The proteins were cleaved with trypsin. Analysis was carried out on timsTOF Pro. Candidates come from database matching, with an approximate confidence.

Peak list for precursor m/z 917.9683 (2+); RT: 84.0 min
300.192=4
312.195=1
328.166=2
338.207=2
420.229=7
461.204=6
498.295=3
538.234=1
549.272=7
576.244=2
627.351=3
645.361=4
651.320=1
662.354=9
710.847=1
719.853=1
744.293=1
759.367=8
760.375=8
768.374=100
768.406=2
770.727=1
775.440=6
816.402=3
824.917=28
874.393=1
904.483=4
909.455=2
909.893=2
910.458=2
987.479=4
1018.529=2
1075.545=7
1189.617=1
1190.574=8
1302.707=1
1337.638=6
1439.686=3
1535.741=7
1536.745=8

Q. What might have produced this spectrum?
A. SVLPTFDGNELLEC[Carbamidomethyl]IK, probability 0.99

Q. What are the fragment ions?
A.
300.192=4 b3
312.195=1 int(LPT)
328.166=2 n/a
338.207=2 n/a
420.229=7 y3
461.204=6 int(PTFD)
498.295=3 b5
538.234=1 n/a
549.272=7 y4
576.244=2 n/a
627.351=3 b6-18
645.361=4 b6
651.320=1 n/a
662.354=9 y5
710.847=1 y12-18^2+
719.853=1 y12^2+
744.293=1 n/a
759.367=8 y13-18^2+
760.375=8 n/a
768.374=100 y13^2+
768.406=2 n/a
770.727=1 n/a
775.440=6 y6
816.402=3 y14-17^2+
824.917=28 y14^2+
874.393=1 n/a
904.483=4 y7
909.455=2 parent-17^2+
909.893=2 n/a
910.458=2 n/a
987.479=4 n/a
1018.529=2 y8
1075.545=7 y9
1189.617=1 n/a
1190.574=8 y10
1302.707=1 n/a
1337.638=6 y11
1439.686=3 n/a
1535.741=7 y13
1536.745=8 y13 13C

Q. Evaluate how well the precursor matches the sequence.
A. By calculation the m/z is 917.9664, which means an error of +2.1 ppm.

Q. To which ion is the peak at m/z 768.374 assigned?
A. m/z 768.374 is assigned as y13^2+, that is, the last 13 residues (PTFDGNELLECIK), charge 2+.

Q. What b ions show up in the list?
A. b3, b5 and b6.

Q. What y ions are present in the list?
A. y3, y4, y5, y6, y7, y8, y9, y10, y11, y12, y13 and y14.